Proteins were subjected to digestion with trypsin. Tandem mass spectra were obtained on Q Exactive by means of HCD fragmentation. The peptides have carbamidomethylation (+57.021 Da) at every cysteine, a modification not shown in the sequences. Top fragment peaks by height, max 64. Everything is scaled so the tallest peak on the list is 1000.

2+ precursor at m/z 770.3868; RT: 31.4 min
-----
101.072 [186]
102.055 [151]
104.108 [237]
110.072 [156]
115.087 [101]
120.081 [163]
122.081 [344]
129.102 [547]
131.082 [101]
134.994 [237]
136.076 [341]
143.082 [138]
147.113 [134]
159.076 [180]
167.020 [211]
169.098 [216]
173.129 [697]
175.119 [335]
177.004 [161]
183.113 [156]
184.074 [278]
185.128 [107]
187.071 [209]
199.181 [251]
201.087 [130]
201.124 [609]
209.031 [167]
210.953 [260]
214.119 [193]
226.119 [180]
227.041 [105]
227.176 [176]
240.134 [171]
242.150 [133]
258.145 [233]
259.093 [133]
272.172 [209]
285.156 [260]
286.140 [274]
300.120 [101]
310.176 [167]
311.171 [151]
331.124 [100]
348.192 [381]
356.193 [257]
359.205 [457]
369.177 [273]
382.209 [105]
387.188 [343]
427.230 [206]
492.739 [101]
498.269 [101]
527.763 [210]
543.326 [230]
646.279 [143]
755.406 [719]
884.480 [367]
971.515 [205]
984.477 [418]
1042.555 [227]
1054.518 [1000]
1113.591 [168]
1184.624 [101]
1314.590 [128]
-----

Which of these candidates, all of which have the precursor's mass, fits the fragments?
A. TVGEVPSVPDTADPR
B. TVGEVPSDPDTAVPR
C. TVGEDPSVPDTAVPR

B fits best.

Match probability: 99%
Fragment assignments:
- y10, 1054.52
- y7, 755.41
- a2, 173.13
- b2, 201.12
- b4, 387.19
- y1, 175.12
- VGE internal, 286.14
- b4-H2O, 369.18
- b3, 258.15
- y5, 543.33
- y10++, 527.76
- y2, 272.17
- b3-H2O, 240.13
- b2-H2O, 183.11
- E immonium, 102.06
- PSD internal, 300.12